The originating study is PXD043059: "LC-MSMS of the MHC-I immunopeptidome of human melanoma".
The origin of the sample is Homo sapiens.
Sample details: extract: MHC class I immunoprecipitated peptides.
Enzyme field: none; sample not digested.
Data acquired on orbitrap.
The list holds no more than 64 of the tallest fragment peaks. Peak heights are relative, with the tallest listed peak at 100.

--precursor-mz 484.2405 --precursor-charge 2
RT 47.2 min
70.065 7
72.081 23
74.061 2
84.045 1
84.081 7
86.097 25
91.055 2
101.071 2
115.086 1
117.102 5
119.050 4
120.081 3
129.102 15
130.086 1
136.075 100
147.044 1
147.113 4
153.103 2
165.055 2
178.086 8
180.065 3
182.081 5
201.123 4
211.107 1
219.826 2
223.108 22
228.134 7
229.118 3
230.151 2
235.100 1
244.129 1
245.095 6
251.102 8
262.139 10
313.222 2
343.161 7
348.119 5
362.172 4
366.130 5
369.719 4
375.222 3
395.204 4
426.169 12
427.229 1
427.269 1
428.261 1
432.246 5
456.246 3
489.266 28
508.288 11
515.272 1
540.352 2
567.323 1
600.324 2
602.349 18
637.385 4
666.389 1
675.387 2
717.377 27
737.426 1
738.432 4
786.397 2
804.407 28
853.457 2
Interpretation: YSDIGGLDK - 0.99
Modifications: none; Precursor error: +0.6 ppm; Explained intensity: 70%; Bonds covered: 8 of 8; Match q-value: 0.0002; From protein: 26S proteasome regulatory subunit 6A (PSMC3, P17980); Location: 185-193; Protein's organism: Homo sapiens; Measured neutral mass: 966.466 Da
Labelled peaks:
70.065 7 [none]
72.081 23 [none]
74.061 2 [none]
84.045 1 [none]
84.081 7 [imm(K-NH3)]
86.097 25 [imm(L/I)]
91.055 2 [none]
101.071 2 [none]
115.086 1 [none]
117.102 5 [none]
119.050 4 [none]
120.081 3 [none]
129.102 15 [y1-H2O]
130.086 1 [y1-NH3]
136.075 100 [imm(Y)]
147.044 1 [none]
147.113 4 [y1]
153.103 2 [none]
165.055 2 [none]
178.086 8 [none]
180.065 3 [none]
182.081 5 [none]
201.123 4 [internal-DI-CO]
211.107 1 [none]
219.826 2 [none]
223.108 22 [a2]
228.134 7 [internal-IGG]
229.118 3 [internal-DI]
230.151 2 [none]
235.100 1 [none]
244.129 1 [y2-H2O]
245.095 6 [none]
251.102 8 [b2]
262.139 10 [y2]
313.222 2 [none]
343.161 7 [internal-DIGG]
348.119 5 [b3-H2O]
362.172 4 [none]
366.130 5 [b3]
369.719 4 [none]
375.222 3 [y3]
395.204 4 [none]
426.169 12 [none]
427.229 1 [none]
427.269 1 [none]
428.261 1 [none]
432.246 5 [y4]
456.246 3 [none]
489.266 28 [y5]
508.288 11 [none]
515.272 1 [none]
540.352 2 [none]
567.323 1 [none]
600.324 2 [none]
602.349 18 [y6]
637.385 4 [none]
666.389 1 [none]
675.387 2 [none]
717.377 27 [y7]
737.426 1 [none]
738.432 4 [none]
786.397 2 [y8-H2O]
804.407 28 [y8]
853.457 2 [none]